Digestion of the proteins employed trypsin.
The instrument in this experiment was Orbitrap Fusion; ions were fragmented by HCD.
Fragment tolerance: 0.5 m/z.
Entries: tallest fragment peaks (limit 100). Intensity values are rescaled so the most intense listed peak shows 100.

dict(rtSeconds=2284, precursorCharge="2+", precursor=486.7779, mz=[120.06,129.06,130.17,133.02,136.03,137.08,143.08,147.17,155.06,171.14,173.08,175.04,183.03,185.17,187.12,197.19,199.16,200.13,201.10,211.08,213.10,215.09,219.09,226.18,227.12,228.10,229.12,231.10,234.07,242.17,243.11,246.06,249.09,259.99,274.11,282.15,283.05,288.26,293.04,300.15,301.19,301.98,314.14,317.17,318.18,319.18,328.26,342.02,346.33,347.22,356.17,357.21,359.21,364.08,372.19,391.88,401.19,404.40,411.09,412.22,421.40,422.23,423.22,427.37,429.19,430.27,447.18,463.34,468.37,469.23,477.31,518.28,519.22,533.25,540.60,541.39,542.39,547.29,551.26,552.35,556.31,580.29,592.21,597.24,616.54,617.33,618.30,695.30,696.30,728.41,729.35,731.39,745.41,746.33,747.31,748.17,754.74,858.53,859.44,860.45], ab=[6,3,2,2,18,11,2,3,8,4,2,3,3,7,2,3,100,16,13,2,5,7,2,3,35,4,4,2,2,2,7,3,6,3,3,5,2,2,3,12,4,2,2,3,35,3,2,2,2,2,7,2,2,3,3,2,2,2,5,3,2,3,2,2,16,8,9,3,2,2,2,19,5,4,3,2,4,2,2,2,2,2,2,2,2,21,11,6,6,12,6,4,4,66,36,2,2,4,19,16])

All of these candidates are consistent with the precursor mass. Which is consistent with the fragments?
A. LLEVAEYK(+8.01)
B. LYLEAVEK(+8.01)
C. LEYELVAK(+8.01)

A, which is LLEVAEYK(+8.01). Matches (b and y ions) = 11 for A, 6 for B and 6 for C.

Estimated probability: 99%
Peak labels: {"imm Y": 136.03, "y1": 155.06, "a2": 199.16, "b2": 227.12, "y2-H2O": 300.15, "y2": 318.18, "a3": 328.26, "b3": 356.17, "b3 13C": 357.21, "y3-H2O": 429.19, "y3": 447.18, "y4": 518.28, "y4 13C": 519.22, "y5": 617.33, "y5 13C": 618.30, "y6-H2O": 728.41, "y6": 746.33, "y6 13C": 747.31, "y7": 859.44}